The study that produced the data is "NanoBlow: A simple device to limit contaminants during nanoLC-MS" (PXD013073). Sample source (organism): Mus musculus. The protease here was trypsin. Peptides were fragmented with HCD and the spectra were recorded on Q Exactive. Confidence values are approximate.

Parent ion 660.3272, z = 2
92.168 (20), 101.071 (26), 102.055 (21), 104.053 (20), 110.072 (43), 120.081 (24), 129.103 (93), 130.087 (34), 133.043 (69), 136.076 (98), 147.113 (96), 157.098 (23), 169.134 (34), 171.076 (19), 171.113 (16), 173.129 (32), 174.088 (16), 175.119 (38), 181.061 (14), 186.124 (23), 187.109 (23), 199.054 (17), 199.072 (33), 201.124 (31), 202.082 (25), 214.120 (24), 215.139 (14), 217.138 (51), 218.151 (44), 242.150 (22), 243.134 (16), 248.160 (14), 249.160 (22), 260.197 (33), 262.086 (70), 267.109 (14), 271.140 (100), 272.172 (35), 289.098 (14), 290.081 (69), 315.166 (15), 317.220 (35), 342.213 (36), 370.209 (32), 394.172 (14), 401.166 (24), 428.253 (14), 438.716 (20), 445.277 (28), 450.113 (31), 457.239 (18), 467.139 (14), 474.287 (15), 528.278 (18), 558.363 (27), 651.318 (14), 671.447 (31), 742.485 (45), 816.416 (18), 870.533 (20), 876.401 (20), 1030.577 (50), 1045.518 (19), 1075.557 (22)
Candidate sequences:
* C[+57.0215]EC[+57.0215]QALLQVAK, probability 99%
Mass error: +1.9 ppm | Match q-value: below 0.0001
Peak labels:
92.168 20 ?
101.071 26 immonium Q
102.055 21 immonium E
104.053 20 ?
110.072 43 ?
120.081 24 ?
129.103 93 y1-18
130.087 34 y1-17
133.043 69 a1
136.076 98 ?
147.113 96 y1
157.098 23 ?
169.134 34 ?
171.076 19 ?
171.113 16 ?
173.129 32 ?
174.088 16 ?
175.119 38 ?
181.061 14 ?
186.124 23 ?
187.109 23 ?
199.054 17 ?
199.072 33 ?
201.124 31 y2-17
202.082 25 ?
214.120 24 ?
215.139 14 ?
217.138 51 ?
218.151 44 y2
242.150 22 ?
243.134 16 ?
248.160 14 ?
249.160 22 ?
260.197 33 ?
262.086 70 a2
267.109 14 ?
271.140 100 ?
272.172 35 ?
289.098 14 ?
290.081 69 b2
315.166 15 ?
317.220 35 y3
342.213 36 ?
370.209 32 ?
394.172 14 ?
401.166 24 ?
428.253 14 y4-17
438.716 20 ?
445.277 28 y4
450.113 31 b3
457.239 18 ?
467.139 14 ?
474.287 15 ?
528.278 18 ?
558.363 27 y5
651.318 14 parent-18^2
671.447 31 y6
742.485 45 y7
816.416 18 ?
870.533 20 ?
876.401 20 ?
1030.577 50 y9
1045.518 19 ?
1075.557 22 ?